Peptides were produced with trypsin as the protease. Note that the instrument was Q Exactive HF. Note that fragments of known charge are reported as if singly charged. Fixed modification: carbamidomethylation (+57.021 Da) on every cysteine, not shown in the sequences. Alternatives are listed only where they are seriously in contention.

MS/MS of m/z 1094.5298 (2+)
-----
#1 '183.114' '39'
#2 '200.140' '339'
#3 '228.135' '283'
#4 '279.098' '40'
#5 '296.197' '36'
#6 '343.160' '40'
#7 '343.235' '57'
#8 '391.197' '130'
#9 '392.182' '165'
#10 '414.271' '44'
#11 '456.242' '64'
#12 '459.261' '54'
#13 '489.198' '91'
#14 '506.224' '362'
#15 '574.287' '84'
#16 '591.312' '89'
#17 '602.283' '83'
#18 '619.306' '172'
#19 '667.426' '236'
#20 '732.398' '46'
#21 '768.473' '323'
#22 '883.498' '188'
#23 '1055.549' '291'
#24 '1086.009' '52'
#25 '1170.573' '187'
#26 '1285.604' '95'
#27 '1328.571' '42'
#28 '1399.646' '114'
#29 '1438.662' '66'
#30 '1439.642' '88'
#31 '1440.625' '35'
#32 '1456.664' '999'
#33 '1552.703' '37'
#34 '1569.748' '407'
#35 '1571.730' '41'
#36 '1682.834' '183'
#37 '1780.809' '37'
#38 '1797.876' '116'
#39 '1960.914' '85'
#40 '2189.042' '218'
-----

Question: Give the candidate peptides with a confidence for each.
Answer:
  NLYDLLGNDDGDDTPRAPVK 0.99

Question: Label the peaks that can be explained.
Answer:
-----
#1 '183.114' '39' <?>
#2 '200.140' '339' <a2>
#3 '228.135' '283' <b2>
#4 '279.098' '40' <YD internal>
#5 '296.197' '36' <?>
#6 '343.160' '40' <?>
#7 '343.235' '57' <y3>
#8 '391.197' '130' <b3>
#9 '392.182' '165' <LYD internal>
#10 '414.271' '44' <y4>
#11 '456.242' '64' <?>
#12 '459.261' '54' <?>
#13 '489.198' '91' <b4-NH3>
#14 '506.224' '362' <b4>
#15 '574.287' '84' <?>
#16 '591.312' '89' <a5>
#17 '602.283' '83' <b5-NH3>
#18 '619.306' '172' <b5>
#19 '667.426' '236' <y6>
#20 '732.398' '46' <b6>
#21 '768.473' '323' <y7>
#22 '883.498' '188' <y8>
#23 '1055.549' '291' <y10>
#24 '1086.009' '52' <precursor-NH3++>
#25 '1170.573' '187' <y11>
#26 '1285.604' '95' <y12>
#27 '1328.571' '42' <?>
#28 '1399.646' '114' <y13>
#29 '1438.662' '66' <y14-H2O>
#30 '1439.642' '88' <y14-NH3>
#31 '1440.625' '35' <?>
#32 '1456.664' '999' <y14>
#33 '1552.703' '37' <?>
#34 '1569.748' '407' <y15>
#35 '1571.730' '41' <?>
#36 '1682.834' '183' <y16>
#37 '1780.809' '37' <?>
#38 '1797.876' '116' <y17>
#39 '1960.914' '85' <y18>
#40 '2189.042' '218' <?>
-----

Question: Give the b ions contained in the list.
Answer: b2, b3, b4, b5 and b6.

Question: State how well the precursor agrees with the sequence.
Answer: Error in ppm: +0.3 (calculated m/z 1094.5295).

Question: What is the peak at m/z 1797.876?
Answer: m/z 1797.876, ion y17, the last 17 residues (DLLGNDDGDDTPRAPVK), charge 1+.

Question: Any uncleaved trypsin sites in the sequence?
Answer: Missed cleavages: 1; C-terminal to R16.